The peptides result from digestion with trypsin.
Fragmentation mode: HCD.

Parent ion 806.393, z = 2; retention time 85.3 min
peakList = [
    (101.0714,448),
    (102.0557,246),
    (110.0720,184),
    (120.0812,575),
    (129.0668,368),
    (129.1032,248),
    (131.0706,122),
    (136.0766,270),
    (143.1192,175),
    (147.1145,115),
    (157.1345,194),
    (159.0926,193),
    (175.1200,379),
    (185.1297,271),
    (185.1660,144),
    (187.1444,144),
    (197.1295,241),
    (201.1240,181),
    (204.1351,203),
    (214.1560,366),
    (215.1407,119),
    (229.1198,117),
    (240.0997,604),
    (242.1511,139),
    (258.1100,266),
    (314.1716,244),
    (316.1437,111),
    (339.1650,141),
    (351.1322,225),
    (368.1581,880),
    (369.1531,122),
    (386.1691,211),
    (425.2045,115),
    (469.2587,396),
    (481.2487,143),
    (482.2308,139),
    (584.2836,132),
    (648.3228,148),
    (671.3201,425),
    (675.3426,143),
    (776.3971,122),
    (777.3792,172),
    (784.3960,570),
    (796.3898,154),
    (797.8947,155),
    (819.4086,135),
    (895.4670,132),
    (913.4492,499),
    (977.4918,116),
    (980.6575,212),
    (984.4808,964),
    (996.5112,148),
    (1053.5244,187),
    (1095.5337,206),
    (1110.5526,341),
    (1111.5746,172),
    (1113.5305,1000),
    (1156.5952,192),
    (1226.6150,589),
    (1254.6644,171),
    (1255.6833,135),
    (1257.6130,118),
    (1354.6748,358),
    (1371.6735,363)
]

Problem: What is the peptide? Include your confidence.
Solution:
* EQQLEAELSDFFR [0.99]

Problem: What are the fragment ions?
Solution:
- y1, 175.1200
- y3, 469.2587
- y4, 584.2836
- y5, 671.3201
- y6, 784.3960
- y7, 913.4492
- y8, 984.4808
- y9, 1113.5305
- y10, 1226.6150
- y11, 1354.6748
- b2, 258.1100
- b3, 386.1691
- b2-H2O, 240.0997
- b3-H2O, 368.1581
- b4-H2O, 481.2487
- b4-NH3, 482.2308
- a1, 102.0557
- internal LS, 201.1240
- internal QL-CO, 214.1560
- internal QL, 242.1511
- internal LEA, 314.1716
- immonium Q, 101.0714
- immonium F, 120.0812

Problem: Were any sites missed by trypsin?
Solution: Zero missed sites.

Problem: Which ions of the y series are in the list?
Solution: y1, y3, y4, y5, y6, y7, y8, y9, y10 and y11.

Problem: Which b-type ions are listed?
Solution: b2 and b3.